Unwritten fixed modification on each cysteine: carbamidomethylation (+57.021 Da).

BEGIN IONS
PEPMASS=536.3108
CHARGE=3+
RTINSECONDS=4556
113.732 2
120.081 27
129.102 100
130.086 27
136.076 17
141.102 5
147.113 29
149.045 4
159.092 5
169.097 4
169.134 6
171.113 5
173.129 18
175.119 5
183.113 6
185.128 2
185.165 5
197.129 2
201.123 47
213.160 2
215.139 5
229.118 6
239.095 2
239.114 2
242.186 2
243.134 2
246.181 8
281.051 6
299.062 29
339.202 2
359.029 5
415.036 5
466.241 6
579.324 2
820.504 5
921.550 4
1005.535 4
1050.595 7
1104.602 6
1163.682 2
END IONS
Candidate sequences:
- DLKSIETFTRAVVK	0.99
Chemical formula: C72H123N19O22 | Theoretical neutral mass: 1605.9090 Da | Mass error: +1.0 ppm | Intensity explained: 69% | Bonds covered: 8 of 13 | Measured neutral mass: 1605.911 Da
What each peak is: 129.102 [y(1)-H2O], 201.123 [a(2)], 147.113 [y(1)], 120.081 [imm F], 130.086 [y(1)-NH3], 173.129 [y(3)^2], 246.181 [y(2)], 1050.595 [y(9)], 229.118 [b(2)], 820.504 [y(7)], 215.139 [int IE-CO], 171.113 [int AV], 921.550 [y(8)], 243.134 [int IE], 339.202 [b(3)-H2O], 1163.682 [y(10)], 242.186 [int LK]

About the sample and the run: Cleavage enzyme: trypsin. Instrument used: Q Exactive.